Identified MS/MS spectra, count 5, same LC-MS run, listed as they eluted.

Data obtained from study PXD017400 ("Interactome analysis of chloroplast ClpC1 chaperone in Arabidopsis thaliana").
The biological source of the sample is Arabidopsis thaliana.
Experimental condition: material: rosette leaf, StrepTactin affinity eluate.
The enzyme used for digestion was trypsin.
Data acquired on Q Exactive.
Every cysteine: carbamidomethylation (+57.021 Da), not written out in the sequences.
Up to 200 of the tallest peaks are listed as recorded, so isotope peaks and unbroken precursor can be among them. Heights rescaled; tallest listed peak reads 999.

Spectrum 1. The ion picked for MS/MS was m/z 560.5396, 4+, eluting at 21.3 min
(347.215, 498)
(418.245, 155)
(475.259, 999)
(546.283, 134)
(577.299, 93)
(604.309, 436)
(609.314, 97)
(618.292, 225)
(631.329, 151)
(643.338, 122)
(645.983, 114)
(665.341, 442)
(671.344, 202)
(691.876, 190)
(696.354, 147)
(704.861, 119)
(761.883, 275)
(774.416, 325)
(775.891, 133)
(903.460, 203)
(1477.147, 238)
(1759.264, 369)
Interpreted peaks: [(418.245, "y4"), (604.309, "y6"), (774.416, "y8"), (903.460, "y9"), (577.299, "y11++"), (691.876, "y13++"), (671.344, "y18+++"), (761.883, "b13++")]
Best hit: NLQDEKETKHLEGLEGAATR - fairly confident, 90%
Modifications: none; Molecular formula: C93H155N29O35; Precursor error: +2.3 ppm

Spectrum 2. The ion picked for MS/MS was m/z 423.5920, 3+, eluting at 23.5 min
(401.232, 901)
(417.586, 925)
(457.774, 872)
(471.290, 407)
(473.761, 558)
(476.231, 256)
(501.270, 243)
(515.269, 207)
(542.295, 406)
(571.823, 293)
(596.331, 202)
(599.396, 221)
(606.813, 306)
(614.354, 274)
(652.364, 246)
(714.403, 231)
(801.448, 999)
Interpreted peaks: [(471.290, "y5"), (599.396, "y6"), (714.403, "y7"), (801.448, "y8"), (401.232, "y8++"), (457.774, "y9++"), (652.364, "b6-H2O"), (417.586, "precursor-H2O+++")]
Best hit: QLIISDKGLPGK - fairly confident, 90%
Modifications: none; Molecular formula: C57H101N15O17; Precursor error: +3.3 ppm

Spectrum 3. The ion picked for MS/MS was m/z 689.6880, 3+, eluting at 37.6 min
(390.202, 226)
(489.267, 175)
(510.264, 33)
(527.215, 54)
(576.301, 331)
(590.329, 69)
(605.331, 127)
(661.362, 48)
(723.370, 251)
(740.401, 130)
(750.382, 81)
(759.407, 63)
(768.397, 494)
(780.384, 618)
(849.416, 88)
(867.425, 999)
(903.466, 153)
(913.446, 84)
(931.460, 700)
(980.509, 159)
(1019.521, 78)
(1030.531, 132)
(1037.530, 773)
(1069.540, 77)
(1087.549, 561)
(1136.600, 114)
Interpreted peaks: [(390.202, "y4"), (489.267, "y5"), (576.301, "y6"), (723.370, "y7"), (867.425, "y9"), (980.509, "y10"), (1037.530, "y11"), (1136.600, "y12"), (913.446, "y17++"), (605.331, "b5"), (768.397, "b6"), (931.460, "b7"), (1030.531, "b8"), (1087.549, "b9"), (849.416, "y9-H2O"), (1019.521, "y11-H2O"), (510.264, "y11-H2O++"), (750.382, "b6-H2O"), (1069.540, "b9-H2O"), (740.401, "a6"), (903.466, "a7"), (527.215, "internal DTFY")]
Best hit: KIDTFYYVGLSGFSVGGEK - confident, 99%
Modifications: none; Molecular formula: C97H143N21O29; Precursor error: +3.0 ppm

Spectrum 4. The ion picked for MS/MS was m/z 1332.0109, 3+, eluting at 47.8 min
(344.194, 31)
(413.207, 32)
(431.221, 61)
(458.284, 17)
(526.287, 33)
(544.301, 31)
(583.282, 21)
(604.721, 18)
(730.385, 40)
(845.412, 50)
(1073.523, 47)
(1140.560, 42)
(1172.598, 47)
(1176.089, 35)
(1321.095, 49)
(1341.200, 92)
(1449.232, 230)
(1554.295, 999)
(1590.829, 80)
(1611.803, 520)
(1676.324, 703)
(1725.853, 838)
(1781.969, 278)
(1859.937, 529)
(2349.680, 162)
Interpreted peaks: [(730.385, "y7"), (845.412, "y8"), (1073.523, "y10"), (1172.598, "y11"), (1590.829, "y15"), (1341.200, "y26++"), (1449.232, "y28++"), (1554.295, "y30++"), (1611.803, "y31++"), (1676.324, "y32++"), (1725.853, "y33++"), (431.221, "b4"), (544.301, "b5"), (1859.937, "b18"), (344.194, "y3-NH3"), (413.207, "b4-H2O"), (526.287, "b5-H2O")]
Best hit: TVTEIVEDPLSEAFLAGSFKPGDTAFVVLDDTGNPSVR - fairly confident, 90%
Modifications: none; Molecular formula: C178H277N43O61; Precursor error: +5.3 ppm

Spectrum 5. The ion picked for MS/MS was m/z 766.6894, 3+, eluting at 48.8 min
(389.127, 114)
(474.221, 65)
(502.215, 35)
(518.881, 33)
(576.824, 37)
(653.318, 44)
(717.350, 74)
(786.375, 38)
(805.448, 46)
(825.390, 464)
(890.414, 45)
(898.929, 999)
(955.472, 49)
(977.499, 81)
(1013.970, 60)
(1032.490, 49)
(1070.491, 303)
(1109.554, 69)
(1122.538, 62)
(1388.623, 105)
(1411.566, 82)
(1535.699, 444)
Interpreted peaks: [(717.350, "y12++"), (825.390, "y14++"), (898.929, "y15++"), (955.472, "y16++"), (1070.491, "y18++"), (389.127, "b4"), (502.215, "b5"), (1122.538, "y10-NH3"), (890.414, "y15-NH3++"), (474.221, "a5")]
Best hit: SADDIFSEFFGFTRPFGDSR - fairly confident, 90%
Modifications: none; Molecular formula: C105H144N26O33; Precursor error: +3.2 ppm